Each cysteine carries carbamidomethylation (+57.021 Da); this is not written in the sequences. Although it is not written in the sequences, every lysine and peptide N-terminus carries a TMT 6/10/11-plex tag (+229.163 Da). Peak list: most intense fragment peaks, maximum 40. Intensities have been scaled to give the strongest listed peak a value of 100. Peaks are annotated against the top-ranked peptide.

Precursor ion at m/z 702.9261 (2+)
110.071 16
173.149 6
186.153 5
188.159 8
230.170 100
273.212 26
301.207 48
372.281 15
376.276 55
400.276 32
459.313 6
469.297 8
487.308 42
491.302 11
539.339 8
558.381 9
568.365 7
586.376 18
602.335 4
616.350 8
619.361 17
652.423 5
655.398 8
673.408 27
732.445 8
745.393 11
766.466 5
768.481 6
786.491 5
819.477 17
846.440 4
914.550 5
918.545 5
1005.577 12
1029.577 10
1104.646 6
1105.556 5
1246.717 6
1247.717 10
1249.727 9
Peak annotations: 230.170 = intact tag, 273.212 = a1+, 301.207 = b1+, 372.281 = a2+, 376.276 = y1+, 400.276 = b2+, 459.313 = a3+, 469.297 = b3-H2O+, 487.308 = b3+, 491.302 = y2+, 558.381 = a4+, 568.365 = b4-H2O+, 586.376 = b4+, 602.335 = y3-NH3+, 619.361 = y3+, 655.398 = b5-H2O+, 673.408 = b5+, 732.445 = y4+, 768.481 = b6-H2O+, 786.491 = b6+, 819.477 = y5+, 914.550 = b7+, 918.545 = y6+, 1005.577 = y7+, 1029.577 = b8+, 1104.646 = y8+
Candidate sequences:
1) AVSVSIQDK [0.99]
Matched intensity: 83%
Bond coverage: 8 of 8
Protein: Protein PBDC1 (Pbdc1, Q9D0B6)
Position in protein: 157-165
Stretches of unproven order: none

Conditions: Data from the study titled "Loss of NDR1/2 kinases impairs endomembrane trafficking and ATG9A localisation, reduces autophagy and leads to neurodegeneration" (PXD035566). The sample is from Mus musculus. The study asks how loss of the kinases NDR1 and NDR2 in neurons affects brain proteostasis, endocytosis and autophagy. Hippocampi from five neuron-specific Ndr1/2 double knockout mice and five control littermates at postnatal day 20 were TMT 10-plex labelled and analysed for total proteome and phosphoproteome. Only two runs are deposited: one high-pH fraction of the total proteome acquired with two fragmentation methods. Recorded for this sample: strain: C57BL/6J background; material: hippocampus; time: postnatal day 20; extract: total proteome (phospho-enrichment flow-through), high-pH reversed-phase fraction; tmt mix: 5 control and 5 Ndr1/2 double knockout hippocampi; fraction: high-pH fraction 4. Proteins were digested with trypsin. The fragmentation method was HCD, and the measurements were made on Orbitrap Eclipse.